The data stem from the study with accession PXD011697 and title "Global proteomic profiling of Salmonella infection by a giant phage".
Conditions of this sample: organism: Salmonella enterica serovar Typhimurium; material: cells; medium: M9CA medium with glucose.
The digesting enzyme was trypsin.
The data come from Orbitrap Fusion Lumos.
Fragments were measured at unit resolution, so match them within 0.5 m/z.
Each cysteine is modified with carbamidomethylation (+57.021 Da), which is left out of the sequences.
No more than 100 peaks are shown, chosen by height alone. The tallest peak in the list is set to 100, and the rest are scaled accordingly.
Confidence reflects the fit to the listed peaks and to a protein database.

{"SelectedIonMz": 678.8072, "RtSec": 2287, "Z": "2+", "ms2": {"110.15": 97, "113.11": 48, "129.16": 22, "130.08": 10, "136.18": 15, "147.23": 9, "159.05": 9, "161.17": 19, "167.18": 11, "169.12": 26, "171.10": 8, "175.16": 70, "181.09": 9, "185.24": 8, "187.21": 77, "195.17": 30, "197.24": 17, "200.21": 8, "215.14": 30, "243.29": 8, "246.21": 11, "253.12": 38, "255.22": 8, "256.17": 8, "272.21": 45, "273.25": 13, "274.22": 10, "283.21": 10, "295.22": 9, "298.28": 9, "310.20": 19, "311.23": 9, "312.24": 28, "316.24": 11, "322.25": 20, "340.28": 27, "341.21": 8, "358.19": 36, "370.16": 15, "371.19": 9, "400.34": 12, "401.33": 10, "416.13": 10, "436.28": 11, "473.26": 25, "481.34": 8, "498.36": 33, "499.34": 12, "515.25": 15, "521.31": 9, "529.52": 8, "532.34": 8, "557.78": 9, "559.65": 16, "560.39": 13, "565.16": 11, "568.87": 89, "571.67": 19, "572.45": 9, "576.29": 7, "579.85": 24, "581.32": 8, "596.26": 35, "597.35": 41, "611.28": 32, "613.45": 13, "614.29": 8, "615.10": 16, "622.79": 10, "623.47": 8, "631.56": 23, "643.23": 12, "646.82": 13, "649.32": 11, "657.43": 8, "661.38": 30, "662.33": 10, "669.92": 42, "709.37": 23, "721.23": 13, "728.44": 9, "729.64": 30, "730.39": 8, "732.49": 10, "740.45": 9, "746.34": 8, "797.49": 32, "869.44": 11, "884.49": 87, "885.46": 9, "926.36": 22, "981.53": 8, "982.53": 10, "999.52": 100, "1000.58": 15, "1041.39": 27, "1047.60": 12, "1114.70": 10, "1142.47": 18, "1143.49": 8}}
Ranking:
1) YGHDSGEIWHR - very strong, 99%
PTMs: none; Formula: C60H81N19O18; Calculated mass: 1355.6007 Da; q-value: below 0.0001
What each peak is: {"175.16": "y1+", "312.24": "y2+", "498.36": "y3+", "611.28": "y4+", "740.45": "y5+", "797.49": "y6+", "884.49": "y7+", "999.52": "y8+", "568.87": "y9++", "597.35": "y10++", "358.19": "b3+", "473.26": "b4+", "746.34": "b7+", "295.22": "y2-NH3+", "981.53": "y8-H2O+", "982.53": "y8-NH3+", "340.28": "b3-H2O+", "532.34": "a5+", "669.92": "p-H2O++", "110.15": "imm. H", "159.05": "imm. W", "499.34": "y3+ M+1", "885.46": "y7+ M+1", "1000.58": "y8+ M+1"}